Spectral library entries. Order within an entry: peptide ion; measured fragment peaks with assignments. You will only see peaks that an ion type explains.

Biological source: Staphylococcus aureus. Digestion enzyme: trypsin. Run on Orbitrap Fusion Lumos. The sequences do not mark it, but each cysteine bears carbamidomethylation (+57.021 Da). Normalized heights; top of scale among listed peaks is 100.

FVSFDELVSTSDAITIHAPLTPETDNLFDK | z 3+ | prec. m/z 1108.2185
[120.080, 18] <imm. F>
[147.113, 2] <y1+>
[207.112, 4] <internal SF-CO>
[209.102, 4] <internal HA>
[219.149, 28] <a2+>
[235.107, 4] <internal SF>
[245.076, 6] <internal DE>
[247.144, 13] <b2+>
[262.139, 4] <y2+>
[263.102, 2] <internal FD>
[316.166, 8] <b3-H2O+>
[334.176, 8] <b3+>
[350.135, 10] <internal SFD>
[352.197, 2] <internal TIH>
[358.160, 10] <internal DEL>
[391.148, 2] <internal STSD>
[392.145, 6] <internal FDE>
[409.208, 8] <y3+>
[443.175, 4] <internal PETD>
[449.202, 2] <internal VSFD>
[457.230, 2] <internal DELV>
[479.178, 9] <internal SFDE>
[505.229, 4] <internal FDEL>
[522.294, 2] <y4+>
[578.256, 4] <b5-H2O+>
[596.279, 2] <b5+>
[636.337, 10] <y5+>
[707.308, 3] <b6-H2O+>
[725.320, 2] <b6+>
[751.370, 4] <y6+>
[820.391, 2] <b7-H2O+>
[838.409, 4] <b7+>
[852.410, 7] <y7+>
[906.476, 2] <y16++>
[981.471, 2] <y8+>
[1060.508, 3] <y9-H2O+>
[1078.509, 42] <y9+>
[1179.561, 14] <y10+>
[1290.672, 3] <y24-H2O++>
[1371.673, 6] <y12-H2O+>
[1389.693, 100] <y12+>
[1442.717, 4] <y13-H2O+>
[1460.733, 30] <y13+>
[1579.786, 2] <y14-H2O+>
[1597.789, 37] <y14+>
[1710.883, 2] <y15+>
[1811.941, 4] <y16+>
[2299.139, 11] <y21+>
[2386.186, 32] <y22+>
[2485.234, 14] <y23+>
Match confidence: confident, 99%

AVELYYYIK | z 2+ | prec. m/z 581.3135
[129.102, 8] <y1-H2O+>
[130.086, 5] <y1-NH3+>
[136.075, 25] <imm. Y>
[143.117, 100] <a2+>
[147.112, 13] <y1+>
[171.112, 48] <b2+>
[201.123, 8] <internal VE-CO>
[215.138, 10] <internal EL-CO>
[225.124, 2] <internal EL-H2O>
[229.117, 6] <internal VE>
[243.133, 11] <internal EL>
[249.159, 7] <internal LY-CO>
[260.197, 19] <y2+>
[277.154, 10] <internal LY>
[299.138, 11] <internal YY-CO>
[300.154, 19] <b3+>
[327.133, 29] <internal YY>
[388.186, 7] <internal ELY-H2O>
[406.197, 20] <internal ELY>
[423.260, 29] <y3+>
[440.218, 17] <internal LYY>
[490.197, 19] <internal YYY>
[569.263, 16] <internal ELYY>
[586.324, 40] <y4+>
[749.386, 50] <y5+>
[862.470, 38] <y6+>
[973.498, 16] <y7-H2O+>
[991.513, 89] <y7+>
Match confidence: confident, 99%

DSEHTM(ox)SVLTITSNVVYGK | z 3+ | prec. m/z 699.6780
[129.102, 7] <y1-H2O+>
[136.076, 5] <imm. Y>
[147.113, 6] <y1+>
[186.123, 4] <y2-H2O+>
[187.144, 17] <internal LT-CO>
[197.128, 6] <internal LT-H2O>
[204.134, 15] <y2+>
[215.139, 13] <internal LT>
[301.150, 10] <internal SNV>
[367.197, 39] <y3+>
[402.198, 18] <internal TSNV>
[466.267, 23] <y4+>
[469.167, 7] <b4+>
[559.246, 8] <b10++>
[565.333, 6] <y5+>
[570.213, 8] <b5+>
[679.371, 15] <y6+>
[717.254, 19] <b6+>
[766.408, 39] <y7+>
[786.275, 25] <b7-H2O+>
[804.285, 37] <b7+>
[867.459, 100] <y8+>
[885.340, 28] <b8-H2O+>
[903.353, 41] <b8+>
[980.546, 21] <y9+>
[1016.430, 41] <b9+>
[1081.581, 31] <y10+>
[1099.478, 70] <b10-H2O+>
[1117.488, 16] <b10+>
[1194.668, 12] <y11+>
Match confidence: confident, 99%

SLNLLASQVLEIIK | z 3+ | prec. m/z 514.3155
[129.102, 7] <y1-H2O+>
[130.086, 6] <y1-NH3+>
[147.112, 16] <y1+>
[173.128, 94] <a2+>
[198.087, 9] <internal SQ-H2O>
[200.139, 37] <internal LN-CO>
[201.122, 21] <b2+>
[216.099, 10] <internal SQ>
[227.175, 10] <internal LL>
[228.134, 26] <internal LN>
[243.133, 24] <internal LE>
[260.197, 24] <y2+>
[308.208, 6] <y5++>
[315.166, 42] <b3+>
[324.193, 13] <internal VLE-H2O>
[341.218, 28] <internal LNL>
[342.202, 13] <internal VLE>
[356.217, 18] <internal LEI>
[373.281, 16] <y3+>
[400.255, 8] <a4+>
[410.238, 12] <b4-H2O+>
[412.766, 9] <y7-H2O++>
[428.249, 31] <b4+>
[502.325, 35] <y4+>
[523.321, 11] <b5-H2O+>
[541.330, 12] <b5+>
[595.350, 10] <b6-NH3+>
[612.371, 14] <b6+>
[615.408, 100] <y5+>
[699.405, 9] <b7+>
[714.478, 98] <y6+>
[825.510, 31] <y7-NH3+>
[842.544, 12] <y7+>
[929.564, 45] <y8+>
[1000.596, 30] <y9+>
[1113.682, 30] <y10+>
Match confidence: confident, 99%

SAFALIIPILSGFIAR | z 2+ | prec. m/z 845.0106
[120.080, 4] <imm. F>
[175.118, 2] <y1+>
[219.112, 2] <internal AF>
[288.133, 1] <b3-H2O+>
[290.149, 1] <internal AFA>
[298.212, 1] <internal ALI>
[306.145, 8] <b3+>
[324.227, 1] <internal IIP>
[332.197, 2] <internal FAL>
[359.171, 6] <b4-H2O+>
[377.182, 11] <b4+>
[462.271, 4] <a5+>
[472.256, 8] <b5-H2O+>
[490.266, 14] <b5+>
[563.330, 1] <y5+>
[575.354, 2] <a6+>
[585.339, 2] <b6-H2O+>
[603.351, 6] <b6+>
[615.351, 2] <internal PILSGF>
[650.364, 2] <y6+>
[763.449, 2] <y7+>
[956.555, 3] <y9-NH3+>
[973.583, 100] <y9+>
[1086.667, 45] <y10+>
[1199.750, 32] <y11+>
[1312.831, 11] <y12+>
[1383.870, 5] <y13+>
Match confidence: confident, 99%